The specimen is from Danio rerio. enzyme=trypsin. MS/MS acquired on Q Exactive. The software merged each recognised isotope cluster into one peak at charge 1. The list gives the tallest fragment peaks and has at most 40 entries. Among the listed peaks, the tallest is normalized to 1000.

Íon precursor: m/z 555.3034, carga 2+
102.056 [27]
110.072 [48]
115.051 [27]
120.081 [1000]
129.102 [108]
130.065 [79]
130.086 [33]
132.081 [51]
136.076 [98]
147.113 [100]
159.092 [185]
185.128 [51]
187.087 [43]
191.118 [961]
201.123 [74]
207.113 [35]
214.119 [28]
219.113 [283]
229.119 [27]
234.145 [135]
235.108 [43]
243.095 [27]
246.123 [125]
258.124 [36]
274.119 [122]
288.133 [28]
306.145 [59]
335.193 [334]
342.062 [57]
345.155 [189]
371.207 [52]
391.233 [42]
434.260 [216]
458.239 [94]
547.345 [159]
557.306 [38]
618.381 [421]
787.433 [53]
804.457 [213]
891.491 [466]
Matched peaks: 120.08 is Imm-F | 129.10 is y1-H2O+ | 130.09 is y1-NH3+ | 147.11 is y1+ | 159.09 is Imm-W | 185.13 is int(AL) | 191.12 is a2+ | 201.12 is int(VT) | 207.11 is int(FS-CO) | 219.11 is b2+ | 234.15 is y2+ | 235.11 is int(FS) | 246.12 is int(SW-CO) | 258.12 is int(WA) | 274.12 is int(SW) | 288.13 is b3-H2O+ | 306.15 is b3+ | 335.19 is y3+ | 345.16 is int(SWA) | 371.21 is int(WAL) | 434.26 is y4+ | 458.24 is int(SWAL) | 547.35 is y5+ | 618.38 is y6+ | 787.43 is y7-NH3+ | 804.46 is y7+ | 891.49 is y8+
Match: AFSWALVTSK - 0.99
Mods: none
Formula: C53H80N12O14
Explained intensity: 90%
Cleavages seen: 8 of 9
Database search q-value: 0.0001
Protein match: Uncharacterized protein isoform X1 (g3bp2b, A0AC58IJB4)
Residues: 260-269
Order not fixed by the main ion series: A1-F2